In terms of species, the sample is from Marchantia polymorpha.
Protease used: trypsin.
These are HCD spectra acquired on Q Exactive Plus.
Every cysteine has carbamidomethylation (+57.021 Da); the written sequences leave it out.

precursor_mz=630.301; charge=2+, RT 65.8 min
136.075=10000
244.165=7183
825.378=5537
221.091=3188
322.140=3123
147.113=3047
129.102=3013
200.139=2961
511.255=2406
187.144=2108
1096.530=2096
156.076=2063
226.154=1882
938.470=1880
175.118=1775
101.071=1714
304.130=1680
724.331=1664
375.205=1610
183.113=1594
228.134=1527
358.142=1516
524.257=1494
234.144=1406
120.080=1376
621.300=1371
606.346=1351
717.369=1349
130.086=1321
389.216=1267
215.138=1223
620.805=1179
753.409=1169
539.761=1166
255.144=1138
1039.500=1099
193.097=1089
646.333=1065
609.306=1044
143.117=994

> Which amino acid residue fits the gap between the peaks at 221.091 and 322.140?
The interval measures 101.049 and matches threonine (T), residue mass 101.048.

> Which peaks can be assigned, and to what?
  129.102 y1-H2O
  130.086 y1-NH3
  136.075 immonium Y
  147.113 y1
  187.144 internal TL-CO
  193.097 a2
  215.138 internal TL
  221.091 b2
  226.154 y2-H2O
  244.165 y2
  304.130 b3-H2O
  322.140 b3
  375.205 y3
  511.255 y9-H2O 2+
  539.761 y10-H2O 2+
  609.306 y5
  621.300 precursor-H2O 2+
  724.331 y6
  825.378 y7
  938.470 y8
  1039.500 y9
  1096.530 y10

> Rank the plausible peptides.
YGTLTDAYMPK
Confidence in the match: 99%

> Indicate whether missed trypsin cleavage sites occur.
No missed sites.

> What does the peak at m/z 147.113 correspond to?
The ion observed at m/z 147.113 is y1. It represents the last residue (K), charge 1+.

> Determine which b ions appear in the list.
b2 and b3.

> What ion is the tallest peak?
The peak at m/z 136.075 is the ion immonium Y, which here means the immonium ion of tyrosine.